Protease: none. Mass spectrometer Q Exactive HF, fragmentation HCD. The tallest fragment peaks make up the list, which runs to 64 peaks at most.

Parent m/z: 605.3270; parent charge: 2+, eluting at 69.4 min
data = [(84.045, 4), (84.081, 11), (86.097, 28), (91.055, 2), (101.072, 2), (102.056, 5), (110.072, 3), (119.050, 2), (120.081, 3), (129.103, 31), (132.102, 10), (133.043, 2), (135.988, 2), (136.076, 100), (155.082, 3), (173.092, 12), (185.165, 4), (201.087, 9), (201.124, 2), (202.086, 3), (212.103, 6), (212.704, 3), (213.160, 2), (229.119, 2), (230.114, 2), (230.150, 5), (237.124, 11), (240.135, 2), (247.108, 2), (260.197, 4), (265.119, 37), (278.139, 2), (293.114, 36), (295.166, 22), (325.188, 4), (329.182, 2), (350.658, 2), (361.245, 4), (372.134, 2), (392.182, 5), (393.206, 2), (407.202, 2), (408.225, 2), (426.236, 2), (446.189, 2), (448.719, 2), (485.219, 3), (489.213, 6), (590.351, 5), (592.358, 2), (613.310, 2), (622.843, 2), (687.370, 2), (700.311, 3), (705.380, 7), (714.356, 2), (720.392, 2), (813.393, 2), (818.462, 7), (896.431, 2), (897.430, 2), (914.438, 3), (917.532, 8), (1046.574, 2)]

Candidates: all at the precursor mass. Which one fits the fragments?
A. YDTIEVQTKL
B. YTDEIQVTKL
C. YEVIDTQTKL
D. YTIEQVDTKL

The answer is C, YEVIDTQTKL. b and y ions with a match: 4 for A, 5 for B, 10 for C and 5 for D.

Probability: 99%
Ions assigned: 84.05 [immonium E-H2O]; 84.08 [immonium K-NH3]; 86.10 [immonium L/I]; 101.07 [immonium Q]; 102.06 [immonium E]; 132.10 [y1]; 136.08 [immonium Y]; 185.17 [VI-CO internal]; 201.12 [EV-CO internal]; 212.10 [TQ-H2O internal]; 213.16 [VI internal]; 229.12 [EV internal]; 230.11 [TQ internal]; 230.15 [TK internal]; 260.20 [y2]; 265.12 [a2]; 293.11 [b2]; 361.25 [y3]; 392.18 [b3]; 446.19 [DTQT internal]; 590.35 [y5]; 687.37 [y6-H2O]; 705.38 [y6]; 818.46 [y7]; 917.53 [y8]; 1046.57 [y9]